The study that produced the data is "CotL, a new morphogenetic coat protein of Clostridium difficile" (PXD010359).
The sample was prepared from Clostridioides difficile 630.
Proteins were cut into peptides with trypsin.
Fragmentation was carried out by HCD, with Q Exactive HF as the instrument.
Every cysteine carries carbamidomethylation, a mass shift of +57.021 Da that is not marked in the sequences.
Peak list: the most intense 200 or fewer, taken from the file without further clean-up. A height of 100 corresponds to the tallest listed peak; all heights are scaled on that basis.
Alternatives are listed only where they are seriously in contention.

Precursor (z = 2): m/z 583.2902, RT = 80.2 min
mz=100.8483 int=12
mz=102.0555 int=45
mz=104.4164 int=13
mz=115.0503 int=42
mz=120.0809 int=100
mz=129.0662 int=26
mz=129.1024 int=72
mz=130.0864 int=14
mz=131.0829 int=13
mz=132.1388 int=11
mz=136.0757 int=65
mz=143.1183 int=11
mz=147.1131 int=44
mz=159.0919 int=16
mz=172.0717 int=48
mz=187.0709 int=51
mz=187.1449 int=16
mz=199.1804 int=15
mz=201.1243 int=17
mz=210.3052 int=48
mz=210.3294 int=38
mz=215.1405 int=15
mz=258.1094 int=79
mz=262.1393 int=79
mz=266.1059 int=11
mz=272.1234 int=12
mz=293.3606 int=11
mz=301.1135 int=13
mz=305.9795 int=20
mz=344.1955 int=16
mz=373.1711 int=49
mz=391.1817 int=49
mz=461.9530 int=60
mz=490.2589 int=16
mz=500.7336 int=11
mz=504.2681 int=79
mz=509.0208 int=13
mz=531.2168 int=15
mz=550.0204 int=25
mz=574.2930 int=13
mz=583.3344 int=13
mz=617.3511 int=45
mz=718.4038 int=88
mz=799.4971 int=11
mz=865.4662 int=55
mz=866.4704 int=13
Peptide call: [Carbamyl]-AGEFTILEDK (0.85)
Molecular formula: C51H80N12O19
Calculated monoisotopic mass: 1164.5663 Da
Precursor mass error: -0.4 ppm
Matched intensity: 61%
Bond coverage: 9 of 9
From protein: Radical SAM superfamily lipoprotein (CD630_22270, Q186B3)
Taxon: Clostridioides difficile
Neutral mass: 1164.566 Da
Order taken from the database: none
Identified fragments:
147.1131  y(1)
262.1393  y(2)
391.1817  y(3)
504.2681  y(4)
617.3511  y(5)
718.4038  y(6)
865.4662  y(7)
115.0503  b(1)
172.0717  b(2)
301.1135  b(3)
129.1024  y(1)-H2O
130.0864  y(1)-NH3
373.1711  y(3)-H2O
531.2168  b(5)-H2O
187.0709  internal GE
187.1449  internal TI-CO
215.1405  internal TI
102.0555  imm(E)
120.0809  imm(F)
866.4704  y(7)+i